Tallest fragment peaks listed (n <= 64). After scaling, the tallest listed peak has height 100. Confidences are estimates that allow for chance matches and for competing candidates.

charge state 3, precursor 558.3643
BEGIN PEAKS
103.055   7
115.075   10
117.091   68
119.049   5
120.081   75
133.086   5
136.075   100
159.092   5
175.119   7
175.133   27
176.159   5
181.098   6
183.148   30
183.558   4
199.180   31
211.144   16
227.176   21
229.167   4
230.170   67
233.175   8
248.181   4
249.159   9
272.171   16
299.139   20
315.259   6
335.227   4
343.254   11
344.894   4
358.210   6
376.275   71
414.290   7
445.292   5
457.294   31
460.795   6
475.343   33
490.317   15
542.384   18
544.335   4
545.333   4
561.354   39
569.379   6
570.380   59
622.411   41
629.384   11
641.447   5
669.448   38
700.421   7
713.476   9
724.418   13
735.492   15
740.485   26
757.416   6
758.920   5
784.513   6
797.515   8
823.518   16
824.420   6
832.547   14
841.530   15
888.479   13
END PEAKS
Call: (tmt)-LNLVATPLFVK(tmt) (99%)
Elemental formula: C75[13C]8H139N15[15N]2O18
Calculated monoisotopic mass: 1672.0693 Da
Precursor mass error: +1.1 ppm
Matched intensity: 52%
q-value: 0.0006
Taxon: Bos taurus
Order not shown by the fragments: none
Explained peaks: 120.081 -> immonium F, 183.148 -> int PL-CO, 211.144 -> int PL, 230.170 -> intact tag, 315.259 -> a1, 343.254 -> b1, 358.210 -> int PLF, 376.275 -> y1, 457.294 -> b2, 475.343 -> y2, 542.384 -> a3, 570.380 -> b3, 622.411 -> y3, 669.448 -> b4, 735.492 -> y4, 740.485 -> b5, 823.518 -> b6-H2O, 832.547 -> y5, 841.530 -> b6

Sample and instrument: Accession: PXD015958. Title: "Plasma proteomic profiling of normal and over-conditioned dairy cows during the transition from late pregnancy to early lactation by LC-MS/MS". This one is from Bos taurus. Conditions of this sample: strain: Holstein; material: blood plasma. Protease: trypsin. These spectra were measured on Q Exactive Plus.